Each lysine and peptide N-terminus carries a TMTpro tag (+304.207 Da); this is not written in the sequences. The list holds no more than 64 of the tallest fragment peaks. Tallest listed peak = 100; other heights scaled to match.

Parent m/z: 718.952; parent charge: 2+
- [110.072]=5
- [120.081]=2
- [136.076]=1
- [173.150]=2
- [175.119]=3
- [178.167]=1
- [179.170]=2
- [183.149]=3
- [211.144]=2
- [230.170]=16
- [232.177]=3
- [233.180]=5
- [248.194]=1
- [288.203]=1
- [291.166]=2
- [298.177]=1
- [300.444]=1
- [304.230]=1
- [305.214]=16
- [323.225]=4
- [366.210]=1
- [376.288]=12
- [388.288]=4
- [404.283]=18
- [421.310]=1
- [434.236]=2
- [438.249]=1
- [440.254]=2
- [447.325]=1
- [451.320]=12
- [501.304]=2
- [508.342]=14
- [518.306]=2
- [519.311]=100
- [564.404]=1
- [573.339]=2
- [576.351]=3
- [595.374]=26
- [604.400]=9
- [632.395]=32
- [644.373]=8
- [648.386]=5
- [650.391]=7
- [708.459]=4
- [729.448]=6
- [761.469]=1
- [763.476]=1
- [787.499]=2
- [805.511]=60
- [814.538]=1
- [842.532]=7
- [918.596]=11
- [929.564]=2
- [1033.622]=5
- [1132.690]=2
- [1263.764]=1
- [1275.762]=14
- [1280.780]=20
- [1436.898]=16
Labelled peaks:
| m/z | ion |
|---|---|
| 451.320 | y1 |
| 508.342 | y2 |
| 595.374 | y3 |
| 708.459 | y4 |
| 805.511 | y5 |
| 918.596 | y6 |
| 1033.622 | y7 |
| 404.283 | b1 |
| 519.311 | b2 |
| 632.395 | b3 |
| 729.448 | b4 |
| 842.532 | b5 |
| 929.564 | b6 |
| 787.499 | y5-H2O |
| 501.304 | b2-H2O |
| 376.288 | a1 |
| 604.400 | a3 |
| 814.538 | a5 |
| 1436.898 | precursor |
| 183.149 | internal-IP-CO |
| 211.144 | internal-IP |
| 298.177 | internal-PIS |
| 305.214 | cleaved tag |
Candidate: VDIPISGK
Estimated probability: 99%
Chemical formula: C53[13C]14H115N11[15N]4O18 | Monoisotopic mass: 1435.8896 Da | Share of listed intensity explained: 73% | Protein match: Titin (TTN, Q8WZ42) | Observed mass: 1435.889 Da | Order not fixed by the main ion series: none

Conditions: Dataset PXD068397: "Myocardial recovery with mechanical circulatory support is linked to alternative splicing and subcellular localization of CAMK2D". Sample: Homo sapiens. Enzyme: trypsin. Instrument | Q Exactive HF-X. These are deconvoluted peaks, so an ion of higher charge, the precursor included, can appear at its 1+ m/z.